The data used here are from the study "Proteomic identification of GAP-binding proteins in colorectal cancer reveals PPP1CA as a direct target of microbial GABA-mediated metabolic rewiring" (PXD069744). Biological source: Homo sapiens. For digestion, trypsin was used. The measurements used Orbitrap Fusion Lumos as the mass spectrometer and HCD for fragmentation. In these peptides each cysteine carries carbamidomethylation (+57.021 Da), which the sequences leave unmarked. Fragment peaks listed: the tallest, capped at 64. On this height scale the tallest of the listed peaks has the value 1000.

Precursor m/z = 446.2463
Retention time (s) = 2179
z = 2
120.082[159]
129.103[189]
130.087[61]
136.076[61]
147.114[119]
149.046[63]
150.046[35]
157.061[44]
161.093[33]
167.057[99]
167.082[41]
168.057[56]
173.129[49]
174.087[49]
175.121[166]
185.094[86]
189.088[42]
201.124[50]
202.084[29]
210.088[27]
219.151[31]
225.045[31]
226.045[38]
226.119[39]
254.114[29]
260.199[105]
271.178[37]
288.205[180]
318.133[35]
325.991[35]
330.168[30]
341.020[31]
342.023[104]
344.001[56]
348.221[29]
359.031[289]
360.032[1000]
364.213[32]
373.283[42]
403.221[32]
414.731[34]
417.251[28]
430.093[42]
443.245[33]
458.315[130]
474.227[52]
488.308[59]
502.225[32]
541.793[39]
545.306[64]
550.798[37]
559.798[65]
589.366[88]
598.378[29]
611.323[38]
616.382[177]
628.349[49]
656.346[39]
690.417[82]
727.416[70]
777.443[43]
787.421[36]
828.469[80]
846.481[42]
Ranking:
1. NSTTDILK | 90%
Modified residues: none
Molecular formula: C37H66N10O15
Calculated mass: 890.4709 Da
Precursor error: +8.0 ppm
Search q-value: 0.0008
Protein: Mitochondrial intermediate peptidase (MIPEP, Q99797)
Protein positions: 594-601
Neutral mass: 890.478 Da
Residues whose order the peaks leave open: none
What each peak is: 147.114 = y1, 260.199 = y2, 373.283 = y3, 488.308 = y4, 589.366 = y5, 690.417 = y6, 777.443 = y7, 202.084 = b2, 129.103 = y1-H2O, 130.087 = y1-NH3, 174.087 = a2